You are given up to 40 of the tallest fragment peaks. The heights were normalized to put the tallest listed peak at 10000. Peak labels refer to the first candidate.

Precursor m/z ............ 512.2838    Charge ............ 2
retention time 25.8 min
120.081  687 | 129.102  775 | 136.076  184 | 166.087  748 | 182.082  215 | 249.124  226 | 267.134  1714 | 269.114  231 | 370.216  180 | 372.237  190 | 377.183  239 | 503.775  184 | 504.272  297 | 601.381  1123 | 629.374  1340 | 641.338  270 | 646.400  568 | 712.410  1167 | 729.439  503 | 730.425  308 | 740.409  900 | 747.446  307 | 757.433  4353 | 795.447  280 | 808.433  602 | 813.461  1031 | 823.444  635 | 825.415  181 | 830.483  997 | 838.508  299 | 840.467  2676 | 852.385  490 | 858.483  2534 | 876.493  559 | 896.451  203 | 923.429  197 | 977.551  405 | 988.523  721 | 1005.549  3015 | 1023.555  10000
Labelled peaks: 120.081: immonium F | 166.087: y_1 | 249.124: y_2-H2O | 267.134: y_2 | 370.216: b_7-H2O 2+ | 372.237: b_3 | 377.183: y_3-H2O | 503.775: parent-NH3 2+ | 601.381: a_6 | 629.374: b_6 | 729.439: a_7 | 740.409: b_7-NH3 | 757.433: b_7 | 808.433: y_7 | 830.483: a_8 | 840.467: b_8-H2O | 858.483: b_8 | 1023.555: parent
Peptide matches:
#1 SKRTGVQTF	high
PTMs: none | Cleavages seen: 5 of 8 | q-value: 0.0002 | Organism: Homo sapiens | Order not shown by the fragments: S1-K2, T4-V6

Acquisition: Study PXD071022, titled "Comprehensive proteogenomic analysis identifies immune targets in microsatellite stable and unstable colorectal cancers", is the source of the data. The sample comes from Homo sapiens. The sample: material: primary tumor tissue (colon); clinical group: colorectal adenocarcinoma; extract: HLA class I peptides (W6/32 immunoprecipitation). Proteolytic digestion was not part of the sample preparation. Instrument = Orbitrap Ascend.